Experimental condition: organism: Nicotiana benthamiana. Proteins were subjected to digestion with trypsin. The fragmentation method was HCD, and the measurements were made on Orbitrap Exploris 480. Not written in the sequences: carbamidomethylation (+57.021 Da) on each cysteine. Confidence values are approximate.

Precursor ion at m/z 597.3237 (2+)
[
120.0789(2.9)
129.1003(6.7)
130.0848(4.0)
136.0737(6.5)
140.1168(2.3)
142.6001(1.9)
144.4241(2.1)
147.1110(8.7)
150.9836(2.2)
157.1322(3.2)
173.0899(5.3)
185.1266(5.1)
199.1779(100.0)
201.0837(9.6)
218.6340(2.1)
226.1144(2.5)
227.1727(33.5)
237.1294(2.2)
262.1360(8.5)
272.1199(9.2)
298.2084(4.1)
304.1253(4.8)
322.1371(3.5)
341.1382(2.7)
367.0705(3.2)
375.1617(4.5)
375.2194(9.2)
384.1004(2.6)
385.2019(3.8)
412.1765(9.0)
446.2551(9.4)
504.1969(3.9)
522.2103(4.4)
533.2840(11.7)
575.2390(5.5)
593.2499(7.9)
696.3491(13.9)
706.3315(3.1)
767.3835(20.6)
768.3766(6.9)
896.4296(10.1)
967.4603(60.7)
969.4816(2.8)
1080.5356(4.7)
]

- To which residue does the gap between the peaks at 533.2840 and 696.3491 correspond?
  With a residue mass of 163.0633, tyrosine (Y) matches the gap of 163.0651.

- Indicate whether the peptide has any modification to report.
  No.

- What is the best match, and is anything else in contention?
  LIAEAYSAIDK
ID confidence: 99%
Lower-ranked matches: -

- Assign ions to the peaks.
  129.1003 (y1-H2O) | 130.0848 (y1-NH3) | 136.0737 (imm. Y) | 147.1110 (y1) | 157.1322 (int IA-CO) | 173.0899 (int AE-CO) | 185.1266 (int IA) | 199.1779 (a2) | 201.0837 (int AE) | 227.1727 (b2) | 262.1360 (y2) | 272.1199 (int AEA) | 298.2084 (b3) | 304.1253 (int AYS-H2O) | 322.1371 (int AYS) | 375.2194 (y3) | 385.2019 (int IAEA) | 446.2551 (y4) | 533.2840 (y5) | 696.3491 (y6) | 767.3835 (y7) | 896.4296 (y8) | 967.4603 (y9) | 1080.5356 (y10)